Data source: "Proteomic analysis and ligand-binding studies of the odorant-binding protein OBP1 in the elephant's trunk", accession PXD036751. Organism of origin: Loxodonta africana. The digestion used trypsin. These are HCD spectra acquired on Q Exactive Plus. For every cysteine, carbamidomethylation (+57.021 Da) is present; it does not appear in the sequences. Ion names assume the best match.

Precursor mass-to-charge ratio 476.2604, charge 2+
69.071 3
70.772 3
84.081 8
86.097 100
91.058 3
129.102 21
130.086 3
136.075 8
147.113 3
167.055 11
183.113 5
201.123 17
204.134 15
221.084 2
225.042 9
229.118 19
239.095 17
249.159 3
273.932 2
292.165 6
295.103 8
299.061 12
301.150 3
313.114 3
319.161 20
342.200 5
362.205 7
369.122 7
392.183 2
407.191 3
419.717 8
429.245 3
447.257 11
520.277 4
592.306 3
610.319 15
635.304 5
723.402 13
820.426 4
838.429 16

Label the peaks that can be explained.
147.113: y1 +K, 204.134: y2 +G, 319.161: y3 +N(+0.98), 447.257: y4 +K, 610.319: y5 +Y, 723.402: y6 +L, 362.205: y6++, 838.429: y7 +D, 419.717: y7++, 229.118: b2 +ID, 342.200: b3 +L, 129.102: y1-H2O, 130.086: y1-NH3, 301.150: y3-H2O, 429.245: y4-H2O, 820.426: y7-H2O, 201.123: a2, 292.165: internal YK, 392.183: internal DLY, 407.191: internal YKN(+0.98), 520.277: internal DLYK, 84.081: imm(K-NH3), 86.097: imm(L/I), 136.075: imm(Y)

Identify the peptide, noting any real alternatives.
IDLYKN(+0.98)GK - 99%